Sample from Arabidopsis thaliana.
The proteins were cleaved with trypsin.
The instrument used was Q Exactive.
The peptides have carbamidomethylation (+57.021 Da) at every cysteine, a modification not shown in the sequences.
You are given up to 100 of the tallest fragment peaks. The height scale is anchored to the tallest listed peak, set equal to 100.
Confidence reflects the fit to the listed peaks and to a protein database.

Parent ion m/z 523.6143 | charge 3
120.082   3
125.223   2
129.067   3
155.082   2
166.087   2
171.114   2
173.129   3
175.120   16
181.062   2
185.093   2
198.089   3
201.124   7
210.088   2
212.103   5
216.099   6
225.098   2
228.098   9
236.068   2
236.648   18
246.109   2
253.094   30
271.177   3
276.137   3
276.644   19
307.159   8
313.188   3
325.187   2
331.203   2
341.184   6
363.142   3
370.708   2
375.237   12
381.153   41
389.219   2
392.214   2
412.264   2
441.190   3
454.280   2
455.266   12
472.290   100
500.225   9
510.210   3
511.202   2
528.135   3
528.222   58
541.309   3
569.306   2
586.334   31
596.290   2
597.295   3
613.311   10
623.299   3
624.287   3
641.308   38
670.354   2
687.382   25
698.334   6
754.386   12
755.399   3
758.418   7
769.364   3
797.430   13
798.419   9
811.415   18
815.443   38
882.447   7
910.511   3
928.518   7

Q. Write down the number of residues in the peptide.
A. Length: 14 residues.

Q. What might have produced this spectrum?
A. DHQFILGATNPSLR - 99%

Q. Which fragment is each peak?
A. 472.290: y4+, 528.222: b4+, 381.153: b3+, 641.308: b5+, 815.443: y8+, 586.334: y5+, 253.094: b2+, 687.382: y6+, 236.648: y4++, 811.415: b7+, 175.120: y1+, 797.430: y8-H2O+, 375.237: y3+, 455.266: y4-NH3+, 754.386: b6+, 613.311: a5+, 500.225: a4+, 798.419: y8-NH3+, 928.518: y9+, 201.124: SL internal, 882.447: b8+, 758.418: y7+, 216.099: TN internal, 212.103: NP internal, 624.287: b5-NH3+, 198.089: TN-H2O internal, 910.511: y9-H2O+, 363.142: b3-H2O+, 623.299: b5-H2O+, 510.210: b4-H2O+, 120.082: imm(F), 271.177: y2-NH3+, 276.137: QF internal, 129.067: GA internal, 173.129: SL-CO internal, 389.219: QFI internal, 454.280: y4-H2O+, 569.306: y5-NH3+, 171.114: LG internal, 511.202: b4-NH3+, 185.093: PS internal, 670.354: y6-NH3+, 225.098: a2+, 370.708: y7-H2O++

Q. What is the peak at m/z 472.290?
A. The identity of the m/z 472.290 peak is y4+: the last 4 residues (PSLR), charge 1+.